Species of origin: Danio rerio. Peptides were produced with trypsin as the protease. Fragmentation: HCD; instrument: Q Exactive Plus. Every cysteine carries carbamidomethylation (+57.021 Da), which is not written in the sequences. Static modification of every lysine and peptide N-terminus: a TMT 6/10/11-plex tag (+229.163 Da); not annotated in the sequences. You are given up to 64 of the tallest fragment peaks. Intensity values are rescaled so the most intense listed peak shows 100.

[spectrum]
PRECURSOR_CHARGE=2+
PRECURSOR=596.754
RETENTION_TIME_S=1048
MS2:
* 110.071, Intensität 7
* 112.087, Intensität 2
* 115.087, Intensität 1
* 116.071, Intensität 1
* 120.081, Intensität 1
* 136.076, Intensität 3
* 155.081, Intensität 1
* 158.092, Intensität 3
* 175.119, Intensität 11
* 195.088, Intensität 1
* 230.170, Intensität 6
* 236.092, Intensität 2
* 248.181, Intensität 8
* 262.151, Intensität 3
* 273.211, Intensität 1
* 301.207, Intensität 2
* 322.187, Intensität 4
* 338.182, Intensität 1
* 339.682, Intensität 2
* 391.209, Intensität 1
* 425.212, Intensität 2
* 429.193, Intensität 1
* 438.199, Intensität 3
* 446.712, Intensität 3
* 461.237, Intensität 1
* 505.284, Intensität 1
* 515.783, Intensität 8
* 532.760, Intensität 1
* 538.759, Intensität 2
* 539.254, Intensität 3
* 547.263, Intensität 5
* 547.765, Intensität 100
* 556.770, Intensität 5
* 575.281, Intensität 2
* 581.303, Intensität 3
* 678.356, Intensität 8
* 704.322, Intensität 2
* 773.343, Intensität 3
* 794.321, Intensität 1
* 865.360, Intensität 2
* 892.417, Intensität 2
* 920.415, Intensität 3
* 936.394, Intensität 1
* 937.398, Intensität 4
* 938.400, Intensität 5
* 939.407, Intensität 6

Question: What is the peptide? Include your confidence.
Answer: ACNES(ph)FR [very strong, 99%]

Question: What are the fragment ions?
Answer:
Imm-R-NH3 112.09
Imm-F 120.08
y(1)-NH3 158.09
y(1) 175.12
tag ion 230.17
a(1) 273.21
b(1) 301.21
y(2) 322.19
y(3)-H3PO4 391.21
b(2) 461.24
parent-H3PO4++ 547.77
b(3) 575.28
b(4) 704.32
b(5)-H3PO4 773.34
y(6)-H3PO4 794.32
b(6)-H3PO4 920.42

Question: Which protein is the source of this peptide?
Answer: Partitioning defective 3 homolog isoform X1 (pard3aa, A0AC58ITA6), residues 889 to 895.

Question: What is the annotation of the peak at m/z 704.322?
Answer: You are looking at b(4) at m/z 704.322, which corresponds to the first 4 residues (ACNE), charge 1+.

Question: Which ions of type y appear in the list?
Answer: y1 and y2.

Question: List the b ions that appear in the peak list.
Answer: b1, b2, b3 and b4.